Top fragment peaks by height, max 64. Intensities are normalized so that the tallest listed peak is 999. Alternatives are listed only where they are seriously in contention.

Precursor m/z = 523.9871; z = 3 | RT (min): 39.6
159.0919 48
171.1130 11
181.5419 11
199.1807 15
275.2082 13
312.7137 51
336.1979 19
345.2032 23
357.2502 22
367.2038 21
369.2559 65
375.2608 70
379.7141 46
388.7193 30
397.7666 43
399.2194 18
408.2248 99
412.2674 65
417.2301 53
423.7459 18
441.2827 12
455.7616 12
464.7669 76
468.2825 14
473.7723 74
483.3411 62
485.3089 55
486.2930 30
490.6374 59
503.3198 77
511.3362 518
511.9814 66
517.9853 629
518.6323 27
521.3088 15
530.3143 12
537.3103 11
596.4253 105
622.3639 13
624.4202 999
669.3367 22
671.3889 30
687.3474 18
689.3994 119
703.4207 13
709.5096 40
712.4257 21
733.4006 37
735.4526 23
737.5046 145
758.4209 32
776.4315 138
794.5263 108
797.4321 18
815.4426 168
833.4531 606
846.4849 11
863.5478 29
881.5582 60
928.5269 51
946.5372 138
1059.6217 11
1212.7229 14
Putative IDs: {"VLAINILGRFLLNN": "55%"}
Peak assignments:
171.1130,internal LG
388.7193,y6++
417.2301,y7++
473.7723,y8++
530.3143,y9++
776.4315,y6
833.4531,y7
946.5372,y8
1059.6217,y9

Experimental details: Species sampled: Homo sapiens. Sample conditions: treatment: in situ SDA crosslinking with UV; fraction: SEC fraction 8. Enzymatic digestion was performed using trypsin. Mass spectrometer used: Orbitrap Eclipse.